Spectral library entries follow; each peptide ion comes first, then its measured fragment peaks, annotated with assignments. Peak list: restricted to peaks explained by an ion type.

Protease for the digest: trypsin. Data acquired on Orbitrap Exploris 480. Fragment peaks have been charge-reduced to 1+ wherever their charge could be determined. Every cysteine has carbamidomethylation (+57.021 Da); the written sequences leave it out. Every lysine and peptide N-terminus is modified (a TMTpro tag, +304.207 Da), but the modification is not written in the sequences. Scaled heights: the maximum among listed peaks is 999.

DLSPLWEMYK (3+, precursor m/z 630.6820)
136.075, 180 immonium Y | 159.091, 999 immonium W | 183.149, 57 int(PL-28) | 211.143, 32 int(PL) |
305.213, 61 whole tag | 307.695, 35 y2^2+ | 316.128, 102 int(WE) | 420.240, 87 b1 |
451.319, 524 y1 | 533.325, 125 b2 | 602.345, 333 b3-18 | 614.382, 584 y2 |
620.357, 522 b3 | 745.423, 156 y3 | 802.497, 129 a5 | 830.493, 734 b5 |
874.463, 77 y4
Confidence: 99%

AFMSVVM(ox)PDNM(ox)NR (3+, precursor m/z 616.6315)
158.091, 60 y1-17 | 175.119, 204 y1 | 305.213, 159 whole tag | 376.250, 360 b1 |
381.664, 195 y6^2+ | 486.240, 204 y4-64 | 523.319, 412 b2 | 654.358, 249 b3 |
665.265, 79 y5 | 698.319, 999 y6-64 | 723.380, 642 b4-18 | 741.391, 698 b4 |
762.318, 731 y6 | 812.464, 100 a5 | 840.459, 475 b5 | 944.421, 144 y8-64
Confidence: 99%

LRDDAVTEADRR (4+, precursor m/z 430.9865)
112.087, 191 immonium R-17 | 166.113, 698 y2^2+ | 175.119, 377 y1 | 259.145, 149 y4^2+ |
305.214, 97 whole tag | 314.193, 100 y2-17 | 331.219, 120 y2 | 414.721, 35 y7-18^2+ |
418.300, 38 b1 | 423.724, 90 y7^2+ | 429.218, 97 y3-17 | 487.782, 112 b6^2+ |
500.256, 99 y4-17 | 529.300, 104 b7-18^2+ | 602.824, 65 b8^2+ | 629.300, 84 y5-17 |
687.344, 64 b10-17^2+ | 730.347, 54 y6-17 | 747.374, 129 y6 | 804.451, 421 b4 |
875.488, 193 b5 | 917.477, 241 y8 | 1720.922, 999 parent
Confidence: 99%

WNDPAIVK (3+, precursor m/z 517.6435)
141.102, 45 int(PA-28) | 159.091, 30 immonium W | 169.097, 84 int(PA) | 230.077, 20 int(ND) |
305.213, 127 whole tag | 451.319, 690 y1 | 463.298, 38 a1 | 491.293, 114 b1 |
550.387, 674 y2 | 605.335, 132 b2 | 663.471, 164 y3 | 720.362, 999 b3 |
734.509, 32 y4 | 817.414, 91 b4 | 860.455, 125 a5 | 888.451, 388 b5
Confidence: 99%